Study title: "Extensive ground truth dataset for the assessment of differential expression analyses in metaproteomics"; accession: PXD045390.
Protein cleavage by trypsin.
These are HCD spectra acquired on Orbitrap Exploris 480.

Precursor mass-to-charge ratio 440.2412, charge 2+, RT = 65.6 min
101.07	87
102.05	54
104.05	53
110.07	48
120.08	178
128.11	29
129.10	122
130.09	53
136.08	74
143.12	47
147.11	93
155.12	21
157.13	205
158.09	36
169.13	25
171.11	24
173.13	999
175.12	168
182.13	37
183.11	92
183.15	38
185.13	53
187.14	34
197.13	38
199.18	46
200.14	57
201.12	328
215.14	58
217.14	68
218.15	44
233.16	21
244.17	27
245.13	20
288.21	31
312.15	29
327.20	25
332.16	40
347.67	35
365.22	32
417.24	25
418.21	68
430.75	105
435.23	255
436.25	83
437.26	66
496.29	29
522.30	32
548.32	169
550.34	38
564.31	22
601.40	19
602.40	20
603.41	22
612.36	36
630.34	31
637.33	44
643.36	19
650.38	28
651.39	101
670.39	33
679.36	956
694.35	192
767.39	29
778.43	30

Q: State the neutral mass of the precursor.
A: A neutral mass of 878.468 Da follows from (m/z − 1.00728) × 2.

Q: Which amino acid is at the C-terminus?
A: The residue is arginine (R).

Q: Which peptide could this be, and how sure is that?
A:
- TVMLPYR (99%)

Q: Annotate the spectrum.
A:
ion	m/z
M immonium	104.05
Y immonium	136.08
y(1)-NH3	158.09
a(2)	173.13
y(1)	175.12
b(2)-H2O	183.11
b(2)	201.12
internal ML-CO	217.14
internal ML	245.13
b(3)	332.16
y(3)-NH3	418.21
y(3)	435.23
y(4)	548.32
y(5)	679.36
y(6)	778.43

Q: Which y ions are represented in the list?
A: y1, y3, y4, y5 and y6.

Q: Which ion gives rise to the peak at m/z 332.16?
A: m/z 332.16, ion b(3), the first 3 residues (TVM), charge 1+.